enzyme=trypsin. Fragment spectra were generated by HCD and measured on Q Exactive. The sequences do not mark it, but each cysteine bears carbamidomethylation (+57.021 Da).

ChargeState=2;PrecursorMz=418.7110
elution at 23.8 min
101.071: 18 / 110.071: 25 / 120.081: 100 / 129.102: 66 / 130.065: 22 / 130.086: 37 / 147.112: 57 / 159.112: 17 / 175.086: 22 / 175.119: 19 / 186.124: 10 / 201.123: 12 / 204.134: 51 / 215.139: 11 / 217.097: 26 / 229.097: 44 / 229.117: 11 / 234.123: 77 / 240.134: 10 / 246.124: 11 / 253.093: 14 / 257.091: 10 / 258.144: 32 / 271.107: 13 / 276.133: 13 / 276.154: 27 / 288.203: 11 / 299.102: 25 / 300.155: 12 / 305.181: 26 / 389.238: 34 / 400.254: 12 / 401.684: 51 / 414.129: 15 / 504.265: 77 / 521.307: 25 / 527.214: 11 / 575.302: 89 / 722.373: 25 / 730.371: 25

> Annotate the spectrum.
immonium F	120.081
y1-18	129.102
y1-17	130.086
y1	147.112
internal-DL-28	201.123
internal-DL	229.117
a2	234.123
y2-18	258.144
y2	276.154
internal-ADL	300.155
y3	389.238
y4	504.265
y5	575.302
y6	722.373

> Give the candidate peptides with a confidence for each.
NFADLEK - 99%

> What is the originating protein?
Regulatory-associated protein of mTOR (RPTOR, Q8N122), residues 1098 to 1104.

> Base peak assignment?
m/z: 120.081 | Ion: immonium F | Description: the immonium ion of phenylalanine

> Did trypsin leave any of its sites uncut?
Zero.